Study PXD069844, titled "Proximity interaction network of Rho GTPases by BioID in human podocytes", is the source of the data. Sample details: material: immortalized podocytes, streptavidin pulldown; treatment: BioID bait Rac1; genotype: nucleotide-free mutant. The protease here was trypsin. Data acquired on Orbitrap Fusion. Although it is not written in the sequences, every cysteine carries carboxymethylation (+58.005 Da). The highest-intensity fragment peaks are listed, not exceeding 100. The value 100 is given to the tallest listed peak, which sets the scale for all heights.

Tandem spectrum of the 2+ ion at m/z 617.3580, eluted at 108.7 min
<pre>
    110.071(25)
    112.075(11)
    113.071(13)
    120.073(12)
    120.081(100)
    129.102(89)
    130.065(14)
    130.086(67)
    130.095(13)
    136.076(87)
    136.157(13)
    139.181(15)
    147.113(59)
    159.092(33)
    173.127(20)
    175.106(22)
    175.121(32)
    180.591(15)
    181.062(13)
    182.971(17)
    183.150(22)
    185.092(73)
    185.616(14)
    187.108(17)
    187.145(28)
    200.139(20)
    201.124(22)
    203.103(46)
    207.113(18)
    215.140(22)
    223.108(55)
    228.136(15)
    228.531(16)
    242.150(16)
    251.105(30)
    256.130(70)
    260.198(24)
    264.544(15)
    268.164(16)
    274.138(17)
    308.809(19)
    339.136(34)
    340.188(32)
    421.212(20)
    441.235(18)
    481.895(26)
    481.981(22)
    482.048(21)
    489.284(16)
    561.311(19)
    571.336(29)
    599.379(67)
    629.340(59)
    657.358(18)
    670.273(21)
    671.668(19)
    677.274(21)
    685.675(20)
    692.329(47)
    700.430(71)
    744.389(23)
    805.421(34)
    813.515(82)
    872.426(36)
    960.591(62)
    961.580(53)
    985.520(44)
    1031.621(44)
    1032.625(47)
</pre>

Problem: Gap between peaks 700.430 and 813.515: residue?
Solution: Observed difference: 113.085. Matching residue: leucine or isoleucine (L/I). Residue mass: 113.084.

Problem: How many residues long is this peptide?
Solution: 11 residues.

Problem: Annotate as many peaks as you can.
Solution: imm. F = 120.081, y1-H2O = 129.102, y7 = 813.515, b2-H2O = 185.092, y6 = 700.430, b3-H2O = 256.130, y5 = 599.379, y1-NH3 = 130.086, y8 = 960.591, y1 = 147.113, y9 13C = 1032.625, b2 = 203.103, y9 = 1031.621, int. PLE = 340.188, y2 = 260.198, a2 = 175.106, b4 = 421.212, int. TPLE = 441.235, b3 = 274.138

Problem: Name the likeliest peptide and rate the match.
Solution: TTAFLTPLEIK (confident)

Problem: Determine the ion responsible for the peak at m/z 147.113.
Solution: m/z 147.113: y1, the last residue (K), charge 1+.

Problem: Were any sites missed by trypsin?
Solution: None.